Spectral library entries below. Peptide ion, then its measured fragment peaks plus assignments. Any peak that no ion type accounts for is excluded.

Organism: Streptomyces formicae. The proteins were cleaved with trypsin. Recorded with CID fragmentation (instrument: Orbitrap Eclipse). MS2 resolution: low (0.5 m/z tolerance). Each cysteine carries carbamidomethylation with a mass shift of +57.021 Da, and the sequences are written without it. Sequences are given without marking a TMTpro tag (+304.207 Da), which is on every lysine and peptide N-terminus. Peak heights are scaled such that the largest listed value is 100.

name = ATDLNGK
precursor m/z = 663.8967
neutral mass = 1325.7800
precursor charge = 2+
mass/charge      Abundance [%]    Annotation
--------------------------------------------------
376.3            22               b1+
451.2            10               y1+
477.3            15               b2+
508.4            33               y2+
592.3            100              b3+
593.3            10               b3+ isotope
605.4            5                y3-NH3+
622.4            27               y3+
623.2            5                y3+ isotope
655.4            74               precursor-H2O++
705.4            17               b4+
735.5            92               y4+
736.5            12               y4+ isotope
819.5            26               b5+
820.4            4                b5+ isotope
850.5            16               y5+
876.5            7                b6+
951.5            45               y6+
952.6            5                y6+ isotope
END
Estimated confidence: 99%

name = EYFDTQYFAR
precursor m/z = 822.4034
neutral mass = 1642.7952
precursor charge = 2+
mass/charge      Abundance [%]    Annotation
--------------------------------------------------
376.2            4                y3-NH3+
434.2            37               b1+
435.1            6                b1+ isotope
597.3            14               b2+
598.2            6                b2+ isotope
744.4            6                b3+
785.4            100              y6+
859.4            87               b4+
900.5            5                y7+
1047.4           10               y8+
1088.5           18               b6+
1210.5           12               y9+
1469.7           12               b9+
END
Estimated confidence: 99%